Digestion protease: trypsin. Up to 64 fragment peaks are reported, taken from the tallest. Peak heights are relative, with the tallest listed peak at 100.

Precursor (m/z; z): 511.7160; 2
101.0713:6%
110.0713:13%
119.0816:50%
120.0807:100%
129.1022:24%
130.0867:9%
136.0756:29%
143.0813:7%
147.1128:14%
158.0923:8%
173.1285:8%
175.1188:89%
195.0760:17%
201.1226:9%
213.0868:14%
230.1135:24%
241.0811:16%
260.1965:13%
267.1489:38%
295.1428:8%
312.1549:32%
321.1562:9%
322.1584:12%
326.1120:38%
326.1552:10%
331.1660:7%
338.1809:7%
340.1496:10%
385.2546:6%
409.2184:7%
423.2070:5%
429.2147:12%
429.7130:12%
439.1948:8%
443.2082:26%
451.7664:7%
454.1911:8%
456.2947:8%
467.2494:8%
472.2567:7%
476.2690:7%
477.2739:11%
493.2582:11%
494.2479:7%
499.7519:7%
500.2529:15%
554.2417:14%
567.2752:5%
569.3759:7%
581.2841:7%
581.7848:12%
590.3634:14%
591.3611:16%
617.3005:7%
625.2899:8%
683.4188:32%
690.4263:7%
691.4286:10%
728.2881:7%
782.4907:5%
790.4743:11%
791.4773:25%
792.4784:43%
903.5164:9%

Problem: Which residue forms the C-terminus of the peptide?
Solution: Arginine, symbol R.

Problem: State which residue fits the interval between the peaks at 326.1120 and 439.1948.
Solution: Delta = 113.0828; match: leucine or isoleucine (L/I) (residue mass 113.0841).

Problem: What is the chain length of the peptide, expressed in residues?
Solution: The peptide is 8 residues long.

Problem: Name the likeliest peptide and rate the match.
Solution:
1) FFSSDIC[Trioxidation]R (very likely, 90%)

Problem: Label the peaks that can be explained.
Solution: 175.1188 y(1), 326.1120 y(2), 439.1948 y(3), 728.2881 y(6), 295.1428 b(2), 158.0923 y(1)-NH3, 267.1489 a(2), 120.0807 Imm-F

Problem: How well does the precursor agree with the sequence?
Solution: The calculated value is m/z 511.7160, and the resulting error is 0.0 ppm.

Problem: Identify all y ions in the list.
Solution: y1, y2, y3 and y6.